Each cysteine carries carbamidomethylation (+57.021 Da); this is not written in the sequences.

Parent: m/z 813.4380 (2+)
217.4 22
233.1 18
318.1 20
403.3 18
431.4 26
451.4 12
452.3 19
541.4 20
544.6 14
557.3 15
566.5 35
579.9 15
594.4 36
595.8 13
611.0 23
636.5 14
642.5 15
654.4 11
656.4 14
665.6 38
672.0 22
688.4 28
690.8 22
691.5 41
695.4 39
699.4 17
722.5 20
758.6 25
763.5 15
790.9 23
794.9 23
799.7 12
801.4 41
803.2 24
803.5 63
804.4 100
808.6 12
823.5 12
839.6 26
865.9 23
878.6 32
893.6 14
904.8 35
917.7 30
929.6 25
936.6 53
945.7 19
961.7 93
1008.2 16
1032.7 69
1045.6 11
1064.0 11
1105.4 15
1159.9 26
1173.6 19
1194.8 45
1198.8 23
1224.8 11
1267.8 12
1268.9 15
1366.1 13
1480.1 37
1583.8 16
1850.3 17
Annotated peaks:
544.6 y_5
691.5 y_6
790.9 y_7
904.8 y_8
961.7 y_9
1032.7 y_10
1366.1 y_13
431.4 b_4
594.4 b_5
665.6 b_6
722.5 b_7
1267.8 b_12
1480.1 b_14
917.7 b_9-H2O
403.3 a_4
566.5 a_5
808.6 a_8
804.4 precursor-H2O(2+)
Sequences that fit:
* PYGLYAGNVFQGIVK: 0.99
PTMs: none
Calculated mass: 1624.8613 Da
Precursor error: +0.1 ppm
Share of listed intensity explained: 40%
Bond coverage: 10 of 14
Residues the ladder does not order: P1-Y2, G3-L4, Q11-G12, I13-V14

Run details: The origin of the sample is Desulfonema limicola str. Jadebusen. Peptides were generated by digestion with trypsin. Instrument = Bruker Daltonics amaZon series. Fragment tolerance: 0.5 m/z.